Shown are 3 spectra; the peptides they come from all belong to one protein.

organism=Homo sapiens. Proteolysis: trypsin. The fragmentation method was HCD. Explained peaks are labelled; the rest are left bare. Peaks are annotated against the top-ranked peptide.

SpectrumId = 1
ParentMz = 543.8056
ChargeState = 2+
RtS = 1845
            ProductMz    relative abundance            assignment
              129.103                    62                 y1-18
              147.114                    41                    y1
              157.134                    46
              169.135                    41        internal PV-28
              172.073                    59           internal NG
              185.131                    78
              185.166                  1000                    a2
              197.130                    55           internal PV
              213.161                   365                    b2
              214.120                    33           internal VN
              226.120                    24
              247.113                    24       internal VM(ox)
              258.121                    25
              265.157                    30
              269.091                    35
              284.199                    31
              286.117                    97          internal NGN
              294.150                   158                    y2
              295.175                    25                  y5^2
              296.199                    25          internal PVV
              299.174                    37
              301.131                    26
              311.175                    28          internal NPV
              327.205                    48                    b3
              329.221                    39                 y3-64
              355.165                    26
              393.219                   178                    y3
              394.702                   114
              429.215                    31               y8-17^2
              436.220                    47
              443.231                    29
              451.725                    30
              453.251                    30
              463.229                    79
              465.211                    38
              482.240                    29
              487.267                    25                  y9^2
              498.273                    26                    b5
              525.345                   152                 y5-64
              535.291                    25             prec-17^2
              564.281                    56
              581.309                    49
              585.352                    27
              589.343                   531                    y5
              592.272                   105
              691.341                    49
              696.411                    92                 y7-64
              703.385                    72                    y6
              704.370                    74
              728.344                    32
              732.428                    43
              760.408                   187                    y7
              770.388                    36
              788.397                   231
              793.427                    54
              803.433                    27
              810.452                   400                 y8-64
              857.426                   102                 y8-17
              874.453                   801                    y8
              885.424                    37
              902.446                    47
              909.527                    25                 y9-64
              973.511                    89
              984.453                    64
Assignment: LVNGNPVVM(ox)K (prob. 99%)

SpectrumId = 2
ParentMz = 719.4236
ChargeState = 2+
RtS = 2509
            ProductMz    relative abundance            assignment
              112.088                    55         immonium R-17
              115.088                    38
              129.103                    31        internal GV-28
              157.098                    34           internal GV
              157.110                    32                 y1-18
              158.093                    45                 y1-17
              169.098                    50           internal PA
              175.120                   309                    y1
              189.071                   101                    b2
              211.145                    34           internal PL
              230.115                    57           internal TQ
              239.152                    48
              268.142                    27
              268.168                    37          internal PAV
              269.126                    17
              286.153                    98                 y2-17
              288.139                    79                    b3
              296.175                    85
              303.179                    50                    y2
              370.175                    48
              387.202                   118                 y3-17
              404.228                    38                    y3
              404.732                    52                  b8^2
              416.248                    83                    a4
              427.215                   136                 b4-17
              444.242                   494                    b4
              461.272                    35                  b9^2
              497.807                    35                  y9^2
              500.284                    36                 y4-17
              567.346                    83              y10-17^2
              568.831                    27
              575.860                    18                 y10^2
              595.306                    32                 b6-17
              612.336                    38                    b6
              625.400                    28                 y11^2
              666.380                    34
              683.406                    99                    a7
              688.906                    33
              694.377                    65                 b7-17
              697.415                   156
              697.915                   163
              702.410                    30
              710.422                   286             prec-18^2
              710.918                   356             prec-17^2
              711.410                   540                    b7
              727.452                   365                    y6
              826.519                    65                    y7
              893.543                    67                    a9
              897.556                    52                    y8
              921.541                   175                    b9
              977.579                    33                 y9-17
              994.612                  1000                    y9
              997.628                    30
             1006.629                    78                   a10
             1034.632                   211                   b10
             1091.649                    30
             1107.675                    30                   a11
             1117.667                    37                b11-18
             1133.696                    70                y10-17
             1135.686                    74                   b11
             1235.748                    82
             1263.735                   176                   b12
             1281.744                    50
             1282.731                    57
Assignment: MGVRPAVPLLTQR (prob. 99%)

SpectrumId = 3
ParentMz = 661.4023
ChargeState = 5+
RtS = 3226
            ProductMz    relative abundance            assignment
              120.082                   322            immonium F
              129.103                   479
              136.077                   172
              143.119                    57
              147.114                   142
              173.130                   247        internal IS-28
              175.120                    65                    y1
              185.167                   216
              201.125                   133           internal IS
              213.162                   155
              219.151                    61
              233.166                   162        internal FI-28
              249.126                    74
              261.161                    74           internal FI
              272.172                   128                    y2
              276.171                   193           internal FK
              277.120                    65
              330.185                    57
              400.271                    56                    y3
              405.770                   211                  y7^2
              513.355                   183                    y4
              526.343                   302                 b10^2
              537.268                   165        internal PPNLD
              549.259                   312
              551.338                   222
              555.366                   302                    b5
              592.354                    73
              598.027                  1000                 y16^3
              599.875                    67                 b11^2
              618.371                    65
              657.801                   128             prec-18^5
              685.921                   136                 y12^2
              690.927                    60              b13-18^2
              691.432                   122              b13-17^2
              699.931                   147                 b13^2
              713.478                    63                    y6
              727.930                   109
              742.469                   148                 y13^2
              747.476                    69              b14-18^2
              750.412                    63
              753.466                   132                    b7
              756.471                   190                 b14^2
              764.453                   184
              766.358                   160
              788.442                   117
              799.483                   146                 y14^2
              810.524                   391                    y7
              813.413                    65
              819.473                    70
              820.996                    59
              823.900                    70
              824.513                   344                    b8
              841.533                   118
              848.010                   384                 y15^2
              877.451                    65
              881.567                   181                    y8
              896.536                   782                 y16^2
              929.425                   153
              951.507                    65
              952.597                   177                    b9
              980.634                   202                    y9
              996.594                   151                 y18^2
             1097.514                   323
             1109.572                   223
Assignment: ALRTLPTAKVFISLPPNLDFKVAPSILKPR (prob. 99%)

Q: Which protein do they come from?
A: Tubulin monoglycylase TTLL3 (TTLL3, Q9Y4R7).

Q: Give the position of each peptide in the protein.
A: LVNGNPVVMK (305-314), MGVRPAVPLLTQR (549-561), ALRTLPTAKVFISLPPNLDFKVAPSILKPR (611-640).

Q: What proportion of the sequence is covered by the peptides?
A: The peptides cover 53 of the 772 residues, i.e. 7%.